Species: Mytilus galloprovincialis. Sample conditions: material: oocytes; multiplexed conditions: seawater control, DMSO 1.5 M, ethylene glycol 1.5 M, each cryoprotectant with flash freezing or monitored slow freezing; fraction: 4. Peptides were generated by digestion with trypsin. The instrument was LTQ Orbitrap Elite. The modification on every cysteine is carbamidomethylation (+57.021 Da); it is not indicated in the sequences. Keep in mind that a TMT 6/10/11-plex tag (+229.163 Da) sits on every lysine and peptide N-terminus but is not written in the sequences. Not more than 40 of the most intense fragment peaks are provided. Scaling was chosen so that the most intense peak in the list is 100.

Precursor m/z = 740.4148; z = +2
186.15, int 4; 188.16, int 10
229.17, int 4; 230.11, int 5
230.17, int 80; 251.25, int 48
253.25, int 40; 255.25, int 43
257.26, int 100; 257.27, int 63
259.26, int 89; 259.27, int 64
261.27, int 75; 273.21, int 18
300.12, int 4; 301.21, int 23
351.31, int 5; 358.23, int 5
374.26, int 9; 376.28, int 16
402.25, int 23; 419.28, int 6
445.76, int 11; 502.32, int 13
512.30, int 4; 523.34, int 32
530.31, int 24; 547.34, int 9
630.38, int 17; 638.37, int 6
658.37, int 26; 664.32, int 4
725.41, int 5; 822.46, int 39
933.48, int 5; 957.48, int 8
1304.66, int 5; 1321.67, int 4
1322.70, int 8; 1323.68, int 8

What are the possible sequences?
ATQQPSDFK
How sure: firm, 99%

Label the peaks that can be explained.
230.17 = tag ion | 822.46 = y5 | 523.34 = y2 | 658.37 = b4 | 530.31 = b3 | 301.21 = b1 | 402.25 = b2 | 273.21 = a1 | 630.38 = a4 | 376.28 = y1 | 502.32 = a3 | 374.26 = a2 | 957.48 = b7 | 638.37 = y3 | 725.41 = y4 | 933.48 = y6-NH3 | 512.30 = b3-H2O | 300.12 = int. PSD

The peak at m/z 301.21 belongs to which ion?
The signal at m/z 301.21 is annotated b1: the first residue (A), charge 1+.

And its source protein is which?
C-1-tetrahydrofolate synthase, cytoplasmic (MGAL_10B025990, A0A8B6GBK5), residues 803 to 811.